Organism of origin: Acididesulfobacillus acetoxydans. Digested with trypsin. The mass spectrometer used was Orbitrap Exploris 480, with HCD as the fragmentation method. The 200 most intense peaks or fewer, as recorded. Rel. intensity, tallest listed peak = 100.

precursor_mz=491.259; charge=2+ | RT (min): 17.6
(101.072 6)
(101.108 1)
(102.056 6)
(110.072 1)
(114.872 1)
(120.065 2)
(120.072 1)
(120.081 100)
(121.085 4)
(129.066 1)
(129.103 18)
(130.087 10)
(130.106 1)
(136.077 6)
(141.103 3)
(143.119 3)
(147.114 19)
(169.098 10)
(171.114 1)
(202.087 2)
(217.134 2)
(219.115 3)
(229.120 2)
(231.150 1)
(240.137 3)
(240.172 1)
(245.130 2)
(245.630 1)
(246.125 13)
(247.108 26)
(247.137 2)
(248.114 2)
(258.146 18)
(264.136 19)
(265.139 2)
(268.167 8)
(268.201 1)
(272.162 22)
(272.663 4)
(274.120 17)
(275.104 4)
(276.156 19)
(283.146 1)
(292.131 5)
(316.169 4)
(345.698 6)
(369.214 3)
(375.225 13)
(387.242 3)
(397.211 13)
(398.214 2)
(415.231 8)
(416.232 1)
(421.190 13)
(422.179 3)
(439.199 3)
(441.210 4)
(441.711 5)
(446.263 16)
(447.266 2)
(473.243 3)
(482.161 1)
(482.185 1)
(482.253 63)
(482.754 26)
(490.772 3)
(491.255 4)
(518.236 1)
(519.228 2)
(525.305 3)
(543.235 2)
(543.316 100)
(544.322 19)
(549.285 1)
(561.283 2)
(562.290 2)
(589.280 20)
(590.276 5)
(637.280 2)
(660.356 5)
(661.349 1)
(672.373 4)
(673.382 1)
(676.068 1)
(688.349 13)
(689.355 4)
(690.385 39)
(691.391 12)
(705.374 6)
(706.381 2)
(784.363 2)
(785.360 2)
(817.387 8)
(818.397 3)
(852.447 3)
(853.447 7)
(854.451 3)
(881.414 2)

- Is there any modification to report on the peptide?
  None.

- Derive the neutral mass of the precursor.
  With 1.00728 as the proton mass, (m/z − 1.00728) × 2 = 980.503 Da.

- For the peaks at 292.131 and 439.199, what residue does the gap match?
  The distance between the peaks is 147.068, which fits the residue mass of phenylalanine (F), 147.068.

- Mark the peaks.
  147.11,y1
276.16,y2
375.23,y3
446.26,y4
543.32,y5
272.16,y5^2
690.39,y6
345.70,y6^2
853.45,y7
292.13,b2
439.20,b3
129.10,y1-H2O
130.09,y1-NH3
258.15,y2-H2O
525.31,y5-H2O
672.37,y6-H2O
274.12,b2-H2O
275.10,b2-NH3
421.19,b3-H2O
519.23,b4-NH3
589.28,b5-H2O
688.35,b6-H2O
817.39,b7-H2O
101.07,a1
264.14,a2
482.25,prec-H2O^2
491.26,prec^2
141.10,internal PA-CO
143.12,internal AV-CO
169.10,internal PA
171.11,internal AV
217.13,internal FP-CO
229.12,internal VE
245.13,internal FP
268.17,internal PAV
316.17,internal FPA
397.21,internal PAVE
101.11,Imm-K
102.06,Imm-E
120.08,Imm-F
136.08,Imm-Y
121.09,Imm-F iso1
130.11,y1-H2O iso1
265.14,a2 iso1
272.66,y5^2 iso1
398.21,internal PAVE iso1
447.27,y4 iso1
482.75,prec-H2O^2 iso1
544.32,y5 iso1
673.38,y6-H2O iso1
689.36,b6-H2O iso1
691.39,y6 iso1
818.40,b7-H2O iso1
854.45,y7 iso1

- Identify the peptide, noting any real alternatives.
  QYFPAVEK
ID confidence: near certain
Runners-up: none

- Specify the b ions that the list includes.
  b2 and b3.